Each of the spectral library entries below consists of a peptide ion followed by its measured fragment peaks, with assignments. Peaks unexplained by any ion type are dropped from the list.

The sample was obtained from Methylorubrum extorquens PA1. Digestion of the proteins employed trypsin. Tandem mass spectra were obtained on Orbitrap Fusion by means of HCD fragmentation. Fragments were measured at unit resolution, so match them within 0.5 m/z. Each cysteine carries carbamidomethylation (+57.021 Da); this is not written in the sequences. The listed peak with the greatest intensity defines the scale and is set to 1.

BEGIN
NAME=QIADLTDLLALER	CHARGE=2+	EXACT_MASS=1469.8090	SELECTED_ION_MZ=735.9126
        mz     I(rel)      label
--------------------------------
    175.19       0.12        y1+
    224.25       0.13    b2-H2O+
    242.19       0.19        b2+
    295.36       0.08    b3-H2O+
    410.37       0.29    b4-H2O+
    411.34       0.40    b4-NH3+
    417.33       0.10        y3+
    488.42       0.21        y4+
    601.65       0.23        y5+
    714.60       0.31        y6+
    727.04       1.00 precursor-H2O++
    829.69       0.10        y7+
    930.74       0.46        y8+
   1043.80       0.28        y9+
   1158.84       0.14       y10+
   1229.86       0.42       y11+
   1230.88       0.07   y11+ M+1
END
Certainty: 0.99

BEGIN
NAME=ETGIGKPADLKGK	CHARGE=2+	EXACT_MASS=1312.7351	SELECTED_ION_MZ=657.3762
        mz     I(rel)      label
--------------------------------
    129.17       0.23    y1-H2O+
    186.15       0.10    y2-H2O+
    204.15       0.21        y2+
    332.36       0.05        y3+
    373.29       0.06        a4+
    401.33       0.06        b4+
    445.39       0.31        y4+
    542.35       0.19 y5-H2O+ or y11++
    558.34       0.23        a6+
    586.53       0.04        b6+
    648.58       1.00 precursor-H2O++
    728.67       0.49        y7+
    729.66       0.10    y7+ M+1
   1083.79       0.04       y11+
END
Certainty: 0.99